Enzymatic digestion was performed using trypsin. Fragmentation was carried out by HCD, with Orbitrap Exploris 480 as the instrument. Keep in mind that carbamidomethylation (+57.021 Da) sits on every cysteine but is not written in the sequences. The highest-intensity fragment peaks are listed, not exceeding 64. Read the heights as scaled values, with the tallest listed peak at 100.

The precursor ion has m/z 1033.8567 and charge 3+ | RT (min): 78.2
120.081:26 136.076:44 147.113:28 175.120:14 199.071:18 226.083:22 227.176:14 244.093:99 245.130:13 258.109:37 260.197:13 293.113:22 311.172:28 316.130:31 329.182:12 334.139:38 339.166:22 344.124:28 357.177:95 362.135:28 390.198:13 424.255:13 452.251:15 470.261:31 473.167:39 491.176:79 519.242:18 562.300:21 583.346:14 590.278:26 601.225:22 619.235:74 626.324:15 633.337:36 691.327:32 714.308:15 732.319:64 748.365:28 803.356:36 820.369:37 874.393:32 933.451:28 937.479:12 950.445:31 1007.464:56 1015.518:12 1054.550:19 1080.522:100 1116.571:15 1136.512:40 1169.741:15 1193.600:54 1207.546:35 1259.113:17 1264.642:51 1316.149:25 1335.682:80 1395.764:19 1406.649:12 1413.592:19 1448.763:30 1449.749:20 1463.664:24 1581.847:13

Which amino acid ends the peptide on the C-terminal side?
Lysine (K).

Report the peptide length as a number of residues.
The peptide is 30 residues long.

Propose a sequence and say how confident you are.
ENIILFIDELHTVVGAGAAEGAMDAGNMLK (almost certain)

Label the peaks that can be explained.
y1+	147.113
y2+	260.197
y5+	562.300
y6+	633.337
y7+	748.365
y9+	950.445
y10+	1007.464
y11+	1136.512
y12+	1207.546
y15+	1406.649
y16+	1463.664
y25++	1259.113
b2+	244.093
b3+	357.177
b4+	470.261
b5+	583.346
b2-H2O+	226.083
b3-H2O+	339.166
b4-H2O+	452.251
a3+	329.182
internal AEG	258.109
imm F	120.081